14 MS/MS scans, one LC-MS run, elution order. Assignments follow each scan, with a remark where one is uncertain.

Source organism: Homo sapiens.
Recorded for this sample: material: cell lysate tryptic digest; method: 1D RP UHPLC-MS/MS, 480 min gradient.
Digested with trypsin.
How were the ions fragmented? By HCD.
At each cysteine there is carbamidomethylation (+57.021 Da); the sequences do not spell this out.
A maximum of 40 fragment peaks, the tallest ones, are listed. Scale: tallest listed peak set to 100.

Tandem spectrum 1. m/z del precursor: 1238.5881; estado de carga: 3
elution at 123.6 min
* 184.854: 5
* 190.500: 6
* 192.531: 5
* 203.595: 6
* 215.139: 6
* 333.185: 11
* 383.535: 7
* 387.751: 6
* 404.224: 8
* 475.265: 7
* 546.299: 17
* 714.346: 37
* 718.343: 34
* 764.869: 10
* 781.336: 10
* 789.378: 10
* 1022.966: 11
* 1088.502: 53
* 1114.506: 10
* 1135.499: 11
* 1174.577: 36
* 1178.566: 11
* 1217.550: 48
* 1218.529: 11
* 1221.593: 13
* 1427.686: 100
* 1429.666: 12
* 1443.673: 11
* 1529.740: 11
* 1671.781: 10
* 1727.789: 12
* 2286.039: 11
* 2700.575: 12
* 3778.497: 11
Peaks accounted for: y3 +SAR at 333.185 | y4 +A at 404.224 | y5 +A at 475.265 | y6 +A at 546.299 | y8 +GD at 718.343 | y9 +A at 789.378 | y12 +GNQ at 1088.502 | y13 +E at 1217.550 | y15 +PI at 1427.686 | y15 2+ at 714.346 | y16 2+ +T at 764.869 | y33 2+ at 1671.781 | b21 at 2286.039 | a2 at 215.139
Proposed peptide: EIQQELSSGRNEGQLNGETNTPIEGNQAGDAAASAR isolated at M+1 - 0.70; EIQQELSSGRNEGQLN(deam)GETNTPIEGNQAGDAAASAR - 0.10

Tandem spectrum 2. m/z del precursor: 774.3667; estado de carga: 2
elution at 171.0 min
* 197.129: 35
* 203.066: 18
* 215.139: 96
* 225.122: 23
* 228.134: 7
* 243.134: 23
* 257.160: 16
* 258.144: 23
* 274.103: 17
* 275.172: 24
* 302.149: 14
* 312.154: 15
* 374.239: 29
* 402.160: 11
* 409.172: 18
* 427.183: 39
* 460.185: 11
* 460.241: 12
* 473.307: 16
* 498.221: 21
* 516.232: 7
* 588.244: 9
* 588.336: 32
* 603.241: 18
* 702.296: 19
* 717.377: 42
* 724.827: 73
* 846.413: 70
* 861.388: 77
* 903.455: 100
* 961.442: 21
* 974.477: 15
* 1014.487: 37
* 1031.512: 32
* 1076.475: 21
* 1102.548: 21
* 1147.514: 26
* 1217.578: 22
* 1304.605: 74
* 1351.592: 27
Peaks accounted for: y2 +QK at 275.172 | y3 +V at 374.239 | y4 +V at 473.307 | y5 +D at 588.336 | y6 +E at 717.377 | y7 +W at 903.455 | y8 +Q at 1031.512 | y9 +A at 1102.548 | y10 +D at 1217.578 | y11 +S at 1304.605 | b2 +EI at 243.134 | b5 +SDA at 516.232 | y2-H2O at 257.160 | y2-NH3 at 258.144 | y8-NH3 at 1014.487 | b2-H2O at 225.122 | b3-H2O at 312.154 | b4-H2O at 427.183 | b5-H2O at 498.221 | a2 at 215.139 | int(SD) at 203.066 | int(VQ) at 228.134 | int(SDA) at 274.103 | int(SDAQ) at 402.160
Proposed peptide: EISDAQWEDVVQK isolated at M+1 - 0.90
Matched intensity: 62%

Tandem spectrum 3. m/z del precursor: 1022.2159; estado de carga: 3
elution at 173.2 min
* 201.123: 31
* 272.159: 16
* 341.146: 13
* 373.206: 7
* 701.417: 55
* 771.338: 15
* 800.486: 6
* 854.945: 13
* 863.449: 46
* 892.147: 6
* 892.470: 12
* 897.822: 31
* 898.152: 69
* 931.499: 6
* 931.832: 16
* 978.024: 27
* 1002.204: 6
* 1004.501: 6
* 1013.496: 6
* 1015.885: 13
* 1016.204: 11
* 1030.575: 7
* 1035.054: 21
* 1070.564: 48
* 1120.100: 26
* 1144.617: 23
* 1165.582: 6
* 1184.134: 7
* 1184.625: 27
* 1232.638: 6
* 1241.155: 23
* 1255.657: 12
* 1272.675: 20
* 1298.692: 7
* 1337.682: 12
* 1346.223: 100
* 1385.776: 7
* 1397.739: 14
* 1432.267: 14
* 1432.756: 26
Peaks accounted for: y18 2+ at 978.024 | y19 2+ +N at 1035.054 | y20 2+ +A at 1070.564 | y21 2+ +V at 1120.100 | y22 2+ +Q at 1184.134 | y23 2+ +N at 1241.155 | y25 2+ +PL at 1346.223 | y26 3+ +T at 931.499 | y27 2+ +A at 1432.267 | b2 +TV at 201.123 | b3 +A at 272.159 | b4 +T at 373.206 | y23-NH3 2+ at 1232.638 | y25-NH3 2+ at 1337.682 | prec-H2O 3+ at 1015.885 | prec-NH3 3+ at 1016.204 | y26 3+ 13C at 931.832 | y22 2+ 13C at 1184.625 | y27 2+ 13C at 1432.756
Proposed peptide: TVATPLNQVANPNSAIFGGARPREEVVQK isolated at M+1 - 0.90
Matched intensity: 54%

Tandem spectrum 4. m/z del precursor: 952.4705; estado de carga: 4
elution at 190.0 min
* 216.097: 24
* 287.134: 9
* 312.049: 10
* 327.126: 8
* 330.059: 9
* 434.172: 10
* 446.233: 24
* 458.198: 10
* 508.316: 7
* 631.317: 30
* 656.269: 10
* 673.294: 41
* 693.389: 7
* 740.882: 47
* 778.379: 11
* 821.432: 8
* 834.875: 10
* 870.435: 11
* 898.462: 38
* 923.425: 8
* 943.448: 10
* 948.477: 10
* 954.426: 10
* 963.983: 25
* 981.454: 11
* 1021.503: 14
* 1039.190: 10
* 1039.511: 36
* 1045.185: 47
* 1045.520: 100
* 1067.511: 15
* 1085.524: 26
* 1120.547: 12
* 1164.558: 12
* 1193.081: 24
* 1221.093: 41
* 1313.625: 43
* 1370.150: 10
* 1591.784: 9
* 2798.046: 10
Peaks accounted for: y4 at 446.233 | y6 +GQ at 631.317 | y7 +F at 778.379 | y9 +GL at 948.477 | y16 2+ at 821.432 | y18 2+ +GP at 898.462 | y19 2+ +M at 963.983 | y22 2+ +AQN at 1120.547 | y25 2+ +GGS at 1221.093 | y27 2+ +GQ at 1313.625 | y28 2+ +L at 1370.150 | y32 3+ at 1045.185 | b2 +SQ at 216.097 | b3 +A at 287.134 | b7 at 673.294 | b10 +PPS at 954.426 | b11 +I at 1067.511 | b7-NH3 at 656.269 | a11 at 1039.511 | int(PPSIL) at 508.316 | y32 3+ 13C at 1045.520
Proposed peptide: SQASGNQPPSILGQGGSAQNMGPRPGAPSQGLFGQPSSR isolated at M+1 - 0.85; SQASGNQPPSILGQGGSAQN(deam)MGPRPGAPSQGLFGQPSSR - 0.05
Matched intensity: 68%

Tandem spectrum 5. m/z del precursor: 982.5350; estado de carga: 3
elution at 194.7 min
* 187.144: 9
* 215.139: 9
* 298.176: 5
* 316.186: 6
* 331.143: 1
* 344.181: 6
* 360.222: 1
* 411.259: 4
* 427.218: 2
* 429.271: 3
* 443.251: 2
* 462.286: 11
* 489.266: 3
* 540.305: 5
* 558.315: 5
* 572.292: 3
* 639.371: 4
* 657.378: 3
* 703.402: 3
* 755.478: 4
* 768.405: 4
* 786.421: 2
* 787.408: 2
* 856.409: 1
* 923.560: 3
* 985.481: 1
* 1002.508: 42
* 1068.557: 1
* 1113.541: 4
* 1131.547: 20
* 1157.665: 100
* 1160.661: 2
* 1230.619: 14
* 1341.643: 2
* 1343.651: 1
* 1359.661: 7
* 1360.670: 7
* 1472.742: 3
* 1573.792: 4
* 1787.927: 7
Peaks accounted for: y3 +NVK at 360.222 | y4 +E at 489.266 | y6 +TI at 703.402 | y9 +PSD at 1002.508 | y10 +E at 1131.547 | y11 +V at 1230.619 | y12 +E at 1359.661 | y13 +L at 1472.742 | y14 +T at 1573.792 | y14 2+ at 787.408 | y16 +TI at 1787.927 | y9-NH3 at 985.481 | y10-H2O at 1113.541 | y12-H2O at 1341.643 | int(TLT-H2O) at 298.176 | int(TLT) at 316.186 | int(TLE) at 344.181 | int(TITL) at 429.271 | int(TLEV) at 443.251 | y12 13C at 1360.670
Proposed peptide: (ac)-QIFVKTLTGKTITLEVEPSDTIENVK - 0.90
Matched intensity: 45%

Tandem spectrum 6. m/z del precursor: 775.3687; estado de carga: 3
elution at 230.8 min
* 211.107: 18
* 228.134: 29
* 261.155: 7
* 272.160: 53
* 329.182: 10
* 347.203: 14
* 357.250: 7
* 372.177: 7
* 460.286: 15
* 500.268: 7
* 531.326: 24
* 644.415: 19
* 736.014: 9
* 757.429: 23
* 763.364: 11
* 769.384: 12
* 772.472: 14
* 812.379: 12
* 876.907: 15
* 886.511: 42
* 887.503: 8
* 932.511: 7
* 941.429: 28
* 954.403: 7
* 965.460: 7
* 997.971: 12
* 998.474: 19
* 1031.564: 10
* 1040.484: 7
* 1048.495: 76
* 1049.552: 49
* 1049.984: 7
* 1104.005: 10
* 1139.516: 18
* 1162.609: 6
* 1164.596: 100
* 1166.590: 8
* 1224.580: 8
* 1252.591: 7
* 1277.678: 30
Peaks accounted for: y2 +NK at 261.155 | y7 at 954.403 | y9 +GK at 1139.516 | y10 +L at 1252.591 | y13 2+ +LEE at 812.379 | y14 2+ +E at 876.907 | y15 2+ +E at 941.429 | y16 2+ +L at 997.971 | y17 2+ +T at 1048.495 | b2 +VQ at 228.134 | b3 +T at 329.182 | y18-NH3 2+ at 1104.005 | b2-NH3 at 211.107 | b10-H2O at 1166.590 | int(LEE) at 372.177 | y16 2+ 13C at 998.474
Proposed peptide: VQTLEELEELGKEECFQNK isolated at M+1 - 0.90
Matched intensity: 37%

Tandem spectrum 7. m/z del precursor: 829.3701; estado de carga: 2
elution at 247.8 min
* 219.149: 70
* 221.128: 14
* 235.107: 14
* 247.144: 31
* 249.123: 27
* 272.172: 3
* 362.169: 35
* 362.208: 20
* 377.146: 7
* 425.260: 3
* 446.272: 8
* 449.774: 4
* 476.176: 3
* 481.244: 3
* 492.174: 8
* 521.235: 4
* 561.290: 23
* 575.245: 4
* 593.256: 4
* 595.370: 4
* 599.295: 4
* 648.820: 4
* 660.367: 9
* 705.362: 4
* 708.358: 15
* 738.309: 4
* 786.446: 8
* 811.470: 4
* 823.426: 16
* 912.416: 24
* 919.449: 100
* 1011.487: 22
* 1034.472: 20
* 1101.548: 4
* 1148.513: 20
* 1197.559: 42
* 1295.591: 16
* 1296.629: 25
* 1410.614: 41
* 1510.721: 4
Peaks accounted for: y5 at 561.290 | y6 +F at 708.358 | y8 +PN at 919.449 | y9 +D at 1034.472 | y10 +N at 1148.513 | y11 +F at 1295.591 | y12 +D at 1410.614 | b2 +FV at 247.144 | b3 +D at 362.169 | b6 +FND at 738.309 | a2 at 219.149 | int(DFN) at 377.146 | int(DFND) at 492.174
Proposed peptide: FVDFNDPNFGDELK isolated at M+1 - 0.90
Matched intensity: 58%

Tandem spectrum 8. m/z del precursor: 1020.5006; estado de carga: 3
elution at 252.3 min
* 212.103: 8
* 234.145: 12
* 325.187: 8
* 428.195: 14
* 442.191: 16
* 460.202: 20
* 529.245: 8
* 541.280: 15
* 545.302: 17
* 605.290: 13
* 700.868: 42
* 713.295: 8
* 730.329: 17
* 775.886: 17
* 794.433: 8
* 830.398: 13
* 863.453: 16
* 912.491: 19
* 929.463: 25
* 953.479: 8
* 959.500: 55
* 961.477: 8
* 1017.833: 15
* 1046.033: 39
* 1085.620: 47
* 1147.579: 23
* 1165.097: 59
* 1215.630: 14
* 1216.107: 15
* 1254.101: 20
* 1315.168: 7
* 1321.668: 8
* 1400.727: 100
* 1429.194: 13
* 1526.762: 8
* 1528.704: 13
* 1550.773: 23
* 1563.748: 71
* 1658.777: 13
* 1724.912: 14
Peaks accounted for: y2 +SK at 234.145 | y9 at 959.500 | y11 +TS at 1147.579 | y14 +PGV at 1400.727 | y14 2+ at 700.868 | y17 +PNI at 1724.912 | y22 2+ at 1165.097 | y23 2+ +T at 1215.630 | y25 2+ +AQ at 1315.168 | b7 at 730.329 | b15 at 1658.777 | y4-H2O at 460.202 | b7-NH3 at 713.295 | int(PN) at 212.103 | int(LPN) at 325.187 | int(PMAQ) at 428.195 | int(PMAQT) at 529.245 | int(PPCHL) at 605.290
Proposed peptide: NSPMAQTPPCHLPNIPGVTSPGTLIEDSK isolated at M+1 - 0.85
Matched intensity: 50%

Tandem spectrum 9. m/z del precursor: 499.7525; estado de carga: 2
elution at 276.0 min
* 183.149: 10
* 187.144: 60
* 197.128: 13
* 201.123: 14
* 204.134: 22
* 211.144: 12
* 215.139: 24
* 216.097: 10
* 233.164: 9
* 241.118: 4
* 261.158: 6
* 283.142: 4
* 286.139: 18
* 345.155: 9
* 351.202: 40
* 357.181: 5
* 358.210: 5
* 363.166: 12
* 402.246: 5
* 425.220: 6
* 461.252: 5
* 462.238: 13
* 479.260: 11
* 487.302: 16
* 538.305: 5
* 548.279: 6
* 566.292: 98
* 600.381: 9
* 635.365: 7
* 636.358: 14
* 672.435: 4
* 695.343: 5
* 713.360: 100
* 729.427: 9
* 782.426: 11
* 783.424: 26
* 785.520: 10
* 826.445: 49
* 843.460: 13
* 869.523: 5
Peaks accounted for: y2 +GK at 204.134 | y3 +F at 351.202 | y4 +Q at 479.260 | y5 +S at 566.292 | y6 +F at 713.360 | y6 2+ at 357.181 | y7 +L at 826.445 | b2 +(carb)-EL at 286.139 | y4-H2O at 461.252 | y4-NH3 at 462.238 | y5-H2O at 548.279 | y6-H2O at 695.343 | int(SQ) at 216.097 | int(LF-CO) at 233.164 | int(LF) at 261.158 | int(FSQ-H2O) at 345.155 | int(FSQ) at 363.166
Proposed peptide: (carb)-ELFSQFGK - 0.99
Matched intensity: 59%

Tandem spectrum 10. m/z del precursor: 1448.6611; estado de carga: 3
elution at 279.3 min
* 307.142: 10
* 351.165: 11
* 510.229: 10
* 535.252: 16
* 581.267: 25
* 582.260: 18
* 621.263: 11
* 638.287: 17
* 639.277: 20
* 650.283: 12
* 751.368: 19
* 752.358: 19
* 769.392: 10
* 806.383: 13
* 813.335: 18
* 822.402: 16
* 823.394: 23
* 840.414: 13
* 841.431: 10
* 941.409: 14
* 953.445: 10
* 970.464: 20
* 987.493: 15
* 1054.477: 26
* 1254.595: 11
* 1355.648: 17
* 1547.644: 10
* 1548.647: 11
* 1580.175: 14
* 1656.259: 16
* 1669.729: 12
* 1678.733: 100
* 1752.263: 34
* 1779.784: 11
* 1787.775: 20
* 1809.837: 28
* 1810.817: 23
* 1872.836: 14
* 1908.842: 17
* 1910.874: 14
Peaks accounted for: y2 +CK at 307.142 | y4 +DI at 535.252 | y5 +D at 650.283 | y6 +Y at 813.335 | y7 +Q at 941.409 | y8 +L at 1054.477 | y10 +TV at 1254.595 | y11 +T at 1355.648 | y16 at 1809.837 | y17 +T at 1910.874 | y30 2+ at 1678.733 | y31 2+ +F at 1752.263 | y32 2+ +A at 1787.775 | y34 2+ +GL at 1872.836 | b8 at 769.392 | b9 +A at 840.414 | b10 +F at 987.493 | y30-H2O 2+ at 1669.729 | b5-H2O at 510.229 | b6-H2O at 581.267 | b6-NH3 at 582.260 | b7-H2O at 638.287 | b7-NH3 at 639.277 | b8-H2O at 751.368 | b8-NH3 at 752.358 | b9-H2O at 822.402 | b9-NH3 at 823.394 | b10-NH3 at 970.464
Proposed peptide: ENGLNAGLAFPTGCSLNNCAAHYTPNAGDTTVLQYDDICK isolated at M+1 - 0.90
Matched intensity: 79%

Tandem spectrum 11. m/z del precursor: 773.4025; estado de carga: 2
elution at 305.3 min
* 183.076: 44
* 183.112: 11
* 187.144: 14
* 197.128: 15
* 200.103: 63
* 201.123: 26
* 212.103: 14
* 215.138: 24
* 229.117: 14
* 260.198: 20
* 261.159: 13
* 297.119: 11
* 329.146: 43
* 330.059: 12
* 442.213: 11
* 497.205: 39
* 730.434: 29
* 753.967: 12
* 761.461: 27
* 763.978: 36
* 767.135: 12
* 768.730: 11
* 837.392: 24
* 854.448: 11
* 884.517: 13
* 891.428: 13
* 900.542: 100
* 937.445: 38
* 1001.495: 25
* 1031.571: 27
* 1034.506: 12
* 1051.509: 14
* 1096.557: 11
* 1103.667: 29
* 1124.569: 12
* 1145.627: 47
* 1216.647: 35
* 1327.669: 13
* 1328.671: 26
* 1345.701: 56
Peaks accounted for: y2 +LK at 260.198 | y6 at 730.434 | y8 +GL at 900.542 | y9 +M at 1031.571 | y10 +N at 1145.627 | y11 +A at 1216.647 | y12 +E at 1345.701 | b2 +AQ at 200.103 | b3 +E at 329.146 | y12-H2O at 1327.669 | y12-NH3 at 1328.671 | b2-NH3 at 183.076 | b5-NH3 at 497.205 | int(LD-CO) at 201.123 | int(LD) at 229.117
Proposed peptide: AQEANMGLLDEILK isolated at M+1 - 0.90
Matched intensity: 58%

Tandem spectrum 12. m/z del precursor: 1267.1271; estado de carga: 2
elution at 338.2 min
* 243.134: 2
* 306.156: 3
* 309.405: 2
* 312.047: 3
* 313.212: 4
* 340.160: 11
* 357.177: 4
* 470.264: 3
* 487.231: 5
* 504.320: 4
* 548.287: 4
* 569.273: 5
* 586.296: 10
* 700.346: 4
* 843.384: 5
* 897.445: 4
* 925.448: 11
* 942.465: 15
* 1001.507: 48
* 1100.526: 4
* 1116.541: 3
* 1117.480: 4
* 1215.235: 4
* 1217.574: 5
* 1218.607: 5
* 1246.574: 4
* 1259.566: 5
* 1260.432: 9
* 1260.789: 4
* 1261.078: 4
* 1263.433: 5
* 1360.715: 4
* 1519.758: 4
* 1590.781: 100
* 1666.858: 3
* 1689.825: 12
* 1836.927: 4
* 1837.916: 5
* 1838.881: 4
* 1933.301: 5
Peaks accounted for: y2 +MR at 306.156 | y4 +LE at 548.287 | y8 at 1001.507 | y9 +D at 1116.541 | y10 +T at 1217.574 | y13 +PLY at 1590.781 | y14 +V at 1689.825 | y15 +F at 1836.927 | b2 +IE at 243.134 | b3 +N at 357.177 | b7 at 843.384 | b8 +V at 942.465 | b8-NH3 at 925.448 | int(PNQ) at 340.160 | int(PNQF) at 487.231 | int(PNQFV) at 586.296 | y15 13C at 1837.916
Proposed peptide: IENPNQFVPLYTDPQEVLEMR isolated at M+1 - 0.90
Matched intensity: 72%

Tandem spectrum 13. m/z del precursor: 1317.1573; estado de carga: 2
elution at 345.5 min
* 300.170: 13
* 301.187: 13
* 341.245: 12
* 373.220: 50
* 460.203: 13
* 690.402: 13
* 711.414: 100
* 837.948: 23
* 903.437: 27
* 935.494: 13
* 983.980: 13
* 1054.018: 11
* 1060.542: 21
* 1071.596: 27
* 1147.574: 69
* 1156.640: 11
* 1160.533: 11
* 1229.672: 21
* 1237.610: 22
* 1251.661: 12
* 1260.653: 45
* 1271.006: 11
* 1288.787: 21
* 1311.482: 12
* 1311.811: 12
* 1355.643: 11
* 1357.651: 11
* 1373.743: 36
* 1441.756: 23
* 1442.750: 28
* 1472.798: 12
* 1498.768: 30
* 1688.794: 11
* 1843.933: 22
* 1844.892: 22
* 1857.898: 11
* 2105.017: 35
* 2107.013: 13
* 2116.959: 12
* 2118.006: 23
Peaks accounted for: y3 +PTR at 373.220 | y6 +PQI at 711.414 | y9 +AYD at 1060.542 | y10 +S at 1147.574 | y11 +L at 1260.653 | y12 +L at 1373.743 | y13 +V at 1472.798 | b9 at 903.437 | b11 +QE at 1160.533 | int(TTEQ) at 460.203
Proposed peptide: SGSVTTEQLQEVLLSAYDPQIPTR isolated at M+1 - 0.85; SGSVTTEQLQ(deam)EVLLSAYDPQIPTR - 0.05
The 1 Da shift has two readings: isotope or deamidation.
Matched intensity: 43%

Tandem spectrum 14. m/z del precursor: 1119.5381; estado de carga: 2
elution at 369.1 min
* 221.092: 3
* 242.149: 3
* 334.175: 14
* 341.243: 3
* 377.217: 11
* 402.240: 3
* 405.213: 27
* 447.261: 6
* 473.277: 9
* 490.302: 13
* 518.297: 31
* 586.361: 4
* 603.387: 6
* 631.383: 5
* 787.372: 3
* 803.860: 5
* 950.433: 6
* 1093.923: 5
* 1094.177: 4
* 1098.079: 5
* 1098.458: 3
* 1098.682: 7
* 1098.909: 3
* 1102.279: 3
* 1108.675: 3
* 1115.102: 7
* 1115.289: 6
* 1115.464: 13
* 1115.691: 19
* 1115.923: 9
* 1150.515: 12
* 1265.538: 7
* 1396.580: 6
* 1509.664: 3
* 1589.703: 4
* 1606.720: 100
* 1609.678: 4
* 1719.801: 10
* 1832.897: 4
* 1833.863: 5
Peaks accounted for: y6 at 787.372 | y7 +Y at 950.433 | y9 +AE at 1150.515 | y10 +D at 1265.538 | y11 +M at 1396.580 | y12 +L at 1509.664 | y13 +P at 1606.720 | y13 2+ at 803.860 | y14 +I at 1719.801 | y15 +L at 1832.897 | b3 +AIG at 242.149 | b4 +Y at 405.213 | b5 +L at 518.297 | b6 +I at 631.383 | y13-NH3 at 1589.703 | a4 at 377.217 | a5 at 490.302 | a6 at 603.387 | int(GY) at 221.092 | int(IGY) at 334.175 | int(IGYL) at 447.261
Proposed peptide: AIGYLIPLMDAEYANYYTR isolated at M+1 - 0.90
Matched intensity: 71%